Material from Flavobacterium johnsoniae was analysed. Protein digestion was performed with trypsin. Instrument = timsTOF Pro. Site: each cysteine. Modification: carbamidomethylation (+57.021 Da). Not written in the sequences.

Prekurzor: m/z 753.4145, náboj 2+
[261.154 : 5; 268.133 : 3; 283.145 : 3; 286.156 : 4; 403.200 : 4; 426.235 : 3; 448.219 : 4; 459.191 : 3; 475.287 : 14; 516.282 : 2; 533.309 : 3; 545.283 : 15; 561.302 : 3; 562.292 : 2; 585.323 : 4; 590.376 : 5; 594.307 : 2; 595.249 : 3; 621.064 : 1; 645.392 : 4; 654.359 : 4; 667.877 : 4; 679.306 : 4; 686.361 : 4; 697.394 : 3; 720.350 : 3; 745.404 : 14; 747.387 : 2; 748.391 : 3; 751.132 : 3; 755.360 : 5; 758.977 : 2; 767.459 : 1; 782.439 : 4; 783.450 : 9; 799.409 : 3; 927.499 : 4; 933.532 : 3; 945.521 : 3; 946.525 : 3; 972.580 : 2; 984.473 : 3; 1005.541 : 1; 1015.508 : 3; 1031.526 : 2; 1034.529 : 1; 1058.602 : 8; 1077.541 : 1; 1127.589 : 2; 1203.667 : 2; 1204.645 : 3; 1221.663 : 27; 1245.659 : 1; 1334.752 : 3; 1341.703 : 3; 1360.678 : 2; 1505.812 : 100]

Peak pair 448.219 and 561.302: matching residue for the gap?
The step is 113.083; leucine or isoleucine (L/I) has residue mass 113.084 and matches it.

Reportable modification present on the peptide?
No modifications to list.

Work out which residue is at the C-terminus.
K (lysine).

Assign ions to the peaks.
261.154 = y_2 | 475.287 = y_4 | 645.392 = y_6 | 945.521 = y_8 | 1058.602 = y_9 | 1221.663 = y_10 | 1334.752 = y_11 | 667.877 = y_11^2 | 448.219 = b_4 | 561.302 = b_5 | 1031.526 = b_9 | 1245.659 = b_11 | 927.499 = y_8-18 | 1204.645 = y_10-17 | 268.133 = b_3-17 | 1127.589 = b_10-17 | 1341.703 = b_12-18 | 533.309 = a_5 | 1505.812 = parent | 946.525 = y_8 iso1

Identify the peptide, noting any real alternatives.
{"NGIYLYHGILTNK": "secure"}